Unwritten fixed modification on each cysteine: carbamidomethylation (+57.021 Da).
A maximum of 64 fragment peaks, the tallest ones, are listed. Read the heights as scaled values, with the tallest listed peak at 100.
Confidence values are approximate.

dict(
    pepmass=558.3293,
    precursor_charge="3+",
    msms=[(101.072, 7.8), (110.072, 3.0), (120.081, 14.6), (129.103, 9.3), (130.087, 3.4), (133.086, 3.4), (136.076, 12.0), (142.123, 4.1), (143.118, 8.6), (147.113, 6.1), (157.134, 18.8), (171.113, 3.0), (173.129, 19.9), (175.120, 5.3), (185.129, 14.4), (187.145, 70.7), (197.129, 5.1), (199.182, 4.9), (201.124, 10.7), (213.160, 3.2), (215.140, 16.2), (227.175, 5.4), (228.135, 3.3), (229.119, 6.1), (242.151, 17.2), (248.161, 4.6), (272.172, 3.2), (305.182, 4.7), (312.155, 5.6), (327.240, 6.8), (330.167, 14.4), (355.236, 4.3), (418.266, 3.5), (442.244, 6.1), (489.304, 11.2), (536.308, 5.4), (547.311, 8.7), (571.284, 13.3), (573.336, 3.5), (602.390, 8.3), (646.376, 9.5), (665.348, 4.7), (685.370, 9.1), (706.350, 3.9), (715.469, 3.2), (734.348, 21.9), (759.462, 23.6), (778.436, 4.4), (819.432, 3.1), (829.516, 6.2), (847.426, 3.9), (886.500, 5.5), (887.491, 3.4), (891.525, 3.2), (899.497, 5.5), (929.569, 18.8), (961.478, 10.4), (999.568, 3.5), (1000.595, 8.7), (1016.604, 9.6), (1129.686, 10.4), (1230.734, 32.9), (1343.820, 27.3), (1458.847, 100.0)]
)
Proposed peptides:
- TIDITILSQFIRPR | almost certain, 99%
Monoisotopic mass: 1671.9672 Da
Error: -0.7 ppm
Intensity explained: 53%
Bonds covered: 7 of 13
Measured neutral mass: 1671.966 Da
Identified fragments: 101.072 (Imm-Q); 120.081 (Imm-F); 173.129 (internal LS-CO); 175.120 (y(1)); 187.145 (a(2)); 197.129 (b(2)-H2O); 199.182 (internal IL-CO); 201.124 (internal LS); 215.140 (b(2)); 227.175 (internal IL); 229.119 (internal ID); 272.172 (y(2)); 312.155 (b(3)-H2O); 330.167 (b(3)); 886.500 (y(7)-NH3); 999.568 (y(8)-NH3); 1016.604 (y(8)); 1129.686 (y(9)); 1230.734 (y(10)); 1343.820 (y(11)); 1458.847 (y(12))

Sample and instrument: Sample organism: Trypanosoma brucei. Experimental condition: material: cells; time: bloodstream form. Proteolysis: trypsin. Instrument of acquisition: Q Exactive. Peaks come from MaxQuant's processed lists, in which most multiply charged fragments are given as 1+.